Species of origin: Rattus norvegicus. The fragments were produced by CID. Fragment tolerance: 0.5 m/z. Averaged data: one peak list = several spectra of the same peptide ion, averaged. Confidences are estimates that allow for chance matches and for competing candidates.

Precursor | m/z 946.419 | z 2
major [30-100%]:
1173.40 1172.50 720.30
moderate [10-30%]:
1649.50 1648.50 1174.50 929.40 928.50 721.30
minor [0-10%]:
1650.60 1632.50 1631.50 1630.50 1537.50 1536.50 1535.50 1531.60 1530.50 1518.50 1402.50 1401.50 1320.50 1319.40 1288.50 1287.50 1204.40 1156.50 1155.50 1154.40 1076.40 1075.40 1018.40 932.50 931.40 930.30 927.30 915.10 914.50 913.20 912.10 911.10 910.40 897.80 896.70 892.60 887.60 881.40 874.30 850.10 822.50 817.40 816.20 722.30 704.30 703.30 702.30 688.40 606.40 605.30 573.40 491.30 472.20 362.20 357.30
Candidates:
1. Q[Gln->pyro-Glu]HLENDPGSNEDTDIPK, probability 99%
PTMs: cyclisation to pyroglutamate on Q1
Chemical formula: C78H118N22O33
Bonds covered: 12 of 16
Protein match: Thioredoxin-like protein 1 (Txnl1, Q920J4)
Stretches of unproven order: Q1-H2, P7-G8, N10-E11, P16-K17
Peak identities: 357.30 is y3, 362.20 is b3, 472.20 is y4, 491.30 is b4, 573.40 is y5, 605.30 is b5, 606.40 is b5 13C, 688.40 is y6, 702.30 is b6-H2O, 703.30 is b6-NH3, 704.30 is b6-NH3 13C, 720.30 is b6, 721.30 is b6 13C, 822.50 is y15++, 874.30 is b8, 914.50 is y8-NH3, 931.40 is y8, 932.50 is y8 13C, 1018.40 is y9, 1154.40 is y11-H2O, 1172.50 is y11, 1173.40 is y11 13C, 1204.40 is b11, 1287.50 is y12, 1288.50 is y12 13C, 1319.40 is b12, 1320.50 is b12 13C, 1401.50 is y13, 1518.50 is b14-NH3, 1530.50 is y14, 1531.60 is y14 13C, 1535.50 is b14, 1536.50 is b14 13C, 1630.50 is b15-H2O, 1631.50 is b15-NH3, 1632.50 is b15-NH3 13C, 1648.50 is b15, 1649.50 is b15 13C